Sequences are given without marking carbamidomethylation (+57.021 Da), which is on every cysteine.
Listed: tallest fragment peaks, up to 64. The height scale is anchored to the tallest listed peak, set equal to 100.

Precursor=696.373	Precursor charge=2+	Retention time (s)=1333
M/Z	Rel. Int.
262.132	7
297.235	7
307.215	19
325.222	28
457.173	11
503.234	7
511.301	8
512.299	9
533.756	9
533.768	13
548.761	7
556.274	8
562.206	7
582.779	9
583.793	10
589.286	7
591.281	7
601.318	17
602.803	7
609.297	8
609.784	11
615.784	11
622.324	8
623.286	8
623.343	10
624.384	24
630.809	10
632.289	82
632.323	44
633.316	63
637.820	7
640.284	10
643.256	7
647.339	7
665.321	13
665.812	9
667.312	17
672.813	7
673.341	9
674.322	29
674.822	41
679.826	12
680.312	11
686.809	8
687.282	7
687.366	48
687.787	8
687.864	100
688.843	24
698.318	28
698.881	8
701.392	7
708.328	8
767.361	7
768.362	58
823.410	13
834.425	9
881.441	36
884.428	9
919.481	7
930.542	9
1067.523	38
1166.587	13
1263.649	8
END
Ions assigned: 667.312 y(5), 768.362 y(6) +T, 881.441 y(7) +I, 1067.523 y(8) +W, 1166.587 y(9) +V, 583.793 y(9)++, 1263.649 y(10) +P, 632.323 y(10)++, 325.222 b(3) +KPV, 511.301 b(4) +W, 624.384 b(5) +I, 307.215 b(3)-H2O, 687.366 parent-H2O++, 687.864 parent-NH3++
What it could be:
1. KPVWITNQYSR, probability 0.99
Chemical formula: C64H98N18O17; Residues whose order the peaks leave open: N7-R11

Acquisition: The sample material stems from Flavobacterium sp. F52. Experimental condition: strain: DSM2064 (UW101); material: whole cells; medium: minimal A medium with xyloglucan. The proteins had been digested by trypsin. Data acquired on Orbitrap Fusion.